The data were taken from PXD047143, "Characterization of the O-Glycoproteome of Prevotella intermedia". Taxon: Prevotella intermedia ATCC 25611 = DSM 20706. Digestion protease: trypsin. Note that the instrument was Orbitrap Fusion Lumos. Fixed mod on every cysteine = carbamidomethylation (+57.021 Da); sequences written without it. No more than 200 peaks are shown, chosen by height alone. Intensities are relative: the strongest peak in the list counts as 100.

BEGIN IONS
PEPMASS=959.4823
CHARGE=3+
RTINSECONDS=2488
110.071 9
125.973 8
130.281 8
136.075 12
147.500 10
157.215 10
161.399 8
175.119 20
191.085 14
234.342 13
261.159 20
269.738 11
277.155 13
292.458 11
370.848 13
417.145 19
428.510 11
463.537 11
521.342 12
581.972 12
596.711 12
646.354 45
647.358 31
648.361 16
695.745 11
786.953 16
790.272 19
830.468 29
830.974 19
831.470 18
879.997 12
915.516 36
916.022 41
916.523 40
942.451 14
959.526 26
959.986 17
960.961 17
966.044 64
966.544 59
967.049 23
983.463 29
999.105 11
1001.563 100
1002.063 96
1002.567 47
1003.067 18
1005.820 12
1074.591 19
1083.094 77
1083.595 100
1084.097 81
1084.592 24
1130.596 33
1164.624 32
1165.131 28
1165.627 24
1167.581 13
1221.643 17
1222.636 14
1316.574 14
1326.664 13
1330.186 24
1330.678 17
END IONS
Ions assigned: 136.08 immonium Y; 175.12 y1; 191.09 a2; 417.15 b4-H2O; 786.95 y14++; 830.47 y15++; 830.97 y15++ 13C; 831.47 y15++ 13C2; 915.52 y17++; 916.02 y17++ 13C; 916.52 y17++ 13C2; 966.04 y18++; 966.54 y18++ 13C; 967.05 y18++ 13C2; 1001.56 y19++; 1002.06 y19++ 13C; 1002.57 y19++ 13C2; 1003.07 y19++ 13C3; 1083.09 y20++; 1083.60 y20++ 13C; 1084.10 y20++ 13C2; 1084.59 y20++ 13C3; 1164.62 y21++; 1165.13 y21++ 13C; 1165.63 y21++ 13C2; 1221.64 y22++
Candidate: SMSENYYATGLSAGIQSSWRVSKVVR (prob. 0.90)
PTMs: none
Chemical formula: C125H198N36O40S
Theoretical neutral mass: 2875.4287 Da
Matched intensity: 64%
Backbone bonds with an ion: 9 of 25
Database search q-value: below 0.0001
Order not fixed by the main ion series: S1-E4, G10-L11, A13-V25